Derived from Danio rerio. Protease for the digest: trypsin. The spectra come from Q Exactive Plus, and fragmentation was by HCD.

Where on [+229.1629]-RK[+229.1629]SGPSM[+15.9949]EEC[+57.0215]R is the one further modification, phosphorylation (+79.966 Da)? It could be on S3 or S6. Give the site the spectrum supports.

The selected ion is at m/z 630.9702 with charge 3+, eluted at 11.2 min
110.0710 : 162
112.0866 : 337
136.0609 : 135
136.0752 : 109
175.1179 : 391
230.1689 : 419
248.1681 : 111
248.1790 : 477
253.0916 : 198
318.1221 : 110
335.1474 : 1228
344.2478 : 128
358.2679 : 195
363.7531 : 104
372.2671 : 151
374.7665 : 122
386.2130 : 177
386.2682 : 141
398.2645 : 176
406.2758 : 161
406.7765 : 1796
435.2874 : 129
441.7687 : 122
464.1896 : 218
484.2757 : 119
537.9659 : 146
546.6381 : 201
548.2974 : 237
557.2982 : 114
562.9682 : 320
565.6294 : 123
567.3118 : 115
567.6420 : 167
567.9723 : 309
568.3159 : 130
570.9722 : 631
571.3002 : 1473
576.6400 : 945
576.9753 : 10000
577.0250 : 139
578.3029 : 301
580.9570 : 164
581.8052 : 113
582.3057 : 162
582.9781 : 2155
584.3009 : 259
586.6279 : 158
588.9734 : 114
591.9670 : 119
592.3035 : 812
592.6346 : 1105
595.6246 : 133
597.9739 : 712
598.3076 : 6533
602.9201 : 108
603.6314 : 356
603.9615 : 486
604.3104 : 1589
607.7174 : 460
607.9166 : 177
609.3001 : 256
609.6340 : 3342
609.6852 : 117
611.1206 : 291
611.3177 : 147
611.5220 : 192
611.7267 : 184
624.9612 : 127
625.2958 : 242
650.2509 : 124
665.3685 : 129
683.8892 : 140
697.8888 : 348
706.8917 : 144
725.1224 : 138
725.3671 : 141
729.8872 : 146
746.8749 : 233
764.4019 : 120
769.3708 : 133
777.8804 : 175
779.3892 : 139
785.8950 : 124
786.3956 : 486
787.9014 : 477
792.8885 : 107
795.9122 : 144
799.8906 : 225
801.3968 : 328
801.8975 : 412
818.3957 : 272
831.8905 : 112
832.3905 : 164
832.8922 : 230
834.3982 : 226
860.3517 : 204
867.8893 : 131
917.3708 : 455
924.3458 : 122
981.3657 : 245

Supporting ion data: b_4 2+ at 484.2757, y_7 at 924.3458 and y_8 at 981.3657. Fit: S3, not S6. [+229.1629]-RK[+229.1629]S[+79.9663]GPSM[+15.9949]EEC[+57.0215]R, modified at S3.

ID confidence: 99%
Fragment matches:
- 112.0866: immonium R-NH3
- 175.1179: y_1
- 230.1689: whole tag
- 318.1221: y_2-NH3
- 335.1474: y_2
- 363.7531: b_2-NH3 2+
- 372.2671: b_2 2+
- 386.2682: b_1
- 406.7765: b_3-H3PO4 2+
- 435.2874: b_4-H3PO4 2+
- 464.1896: y_3
- 484.2757: b_4 2+
- 567.3118: b_6-H2O 2+
- 598.3076: p-H3PO4 3+
- 609.6340: p-CH4SO 3+
- 624.9612: p-H2O 3+
- 625.2958: p-NH3 3+
- 665.3685: b_8-H3PO4 2+
- 729.8872: b_9-H3PO4 2+
- 860.3517: y_7-CH4SO
- 917.3708: y_8-CH4SO
- 924.3458: y_7
- 981.3657: y_8